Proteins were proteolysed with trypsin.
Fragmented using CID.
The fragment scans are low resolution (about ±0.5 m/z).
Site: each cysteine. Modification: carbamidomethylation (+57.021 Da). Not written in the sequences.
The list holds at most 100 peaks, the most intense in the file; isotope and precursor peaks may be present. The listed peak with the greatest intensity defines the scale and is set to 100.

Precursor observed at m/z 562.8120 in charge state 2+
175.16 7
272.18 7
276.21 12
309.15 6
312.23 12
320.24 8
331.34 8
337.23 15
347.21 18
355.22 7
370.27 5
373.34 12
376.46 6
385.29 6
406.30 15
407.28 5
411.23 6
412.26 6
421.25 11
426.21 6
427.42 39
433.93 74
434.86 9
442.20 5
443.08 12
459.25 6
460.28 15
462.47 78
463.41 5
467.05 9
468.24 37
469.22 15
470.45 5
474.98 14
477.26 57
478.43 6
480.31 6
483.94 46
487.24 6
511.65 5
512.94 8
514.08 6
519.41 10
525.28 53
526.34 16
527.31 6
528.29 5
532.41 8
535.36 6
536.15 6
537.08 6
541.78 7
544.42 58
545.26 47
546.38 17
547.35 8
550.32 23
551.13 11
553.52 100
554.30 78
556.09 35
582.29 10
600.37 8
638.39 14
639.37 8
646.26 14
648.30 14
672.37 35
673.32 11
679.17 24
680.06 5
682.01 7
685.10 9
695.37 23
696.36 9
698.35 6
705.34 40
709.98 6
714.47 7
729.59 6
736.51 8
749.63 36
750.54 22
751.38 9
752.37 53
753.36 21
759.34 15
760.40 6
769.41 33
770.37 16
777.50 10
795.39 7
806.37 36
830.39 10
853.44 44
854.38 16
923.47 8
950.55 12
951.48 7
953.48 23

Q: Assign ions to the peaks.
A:
175.16 y(1)
312.23 y(2)
411.23 y(3)
468.24 y(4)
525.28 y(5)
638.39 y(6)
695.37 y(7)
752.37 y(8)
853.44 y(9)
427.42 y(9)²⁺
483.94 y(10)²⁺
519.41 y(11)²⁺
272.18 b(3)
487.24 b(6)
600.37 b(7)
714.47 b(9)
950.55 b(11)
355.22 b(4)-H2O
582.29 b(7)-H2O
795.39 b(10)-H2O
459.25 a(6)
553.52 prec-H2O²⁺
526.34 y(5) iso1
753.36 y(8) iso1
854.38 y(9) iso1
951.48 b(11) iso1

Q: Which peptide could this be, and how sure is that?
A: SALTGGLGGVHR (confidence 99%)

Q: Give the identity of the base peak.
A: For m/z 553.52, the assignment is prec-H2O²⁺: the whole peptide after loss of water.

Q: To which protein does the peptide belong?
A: THIF-type NAD/FAD binding fold domain-containing protein (CHLRE_09g408550v5, A0A2K3DFH6), residues 227 to 238.

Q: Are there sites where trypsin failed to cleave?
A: None were missed.

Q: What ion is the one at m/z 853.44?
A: m/z 853.44 is assigned as y(9), that is, the last 9 residues (TGGLGGVHR), charge 1+.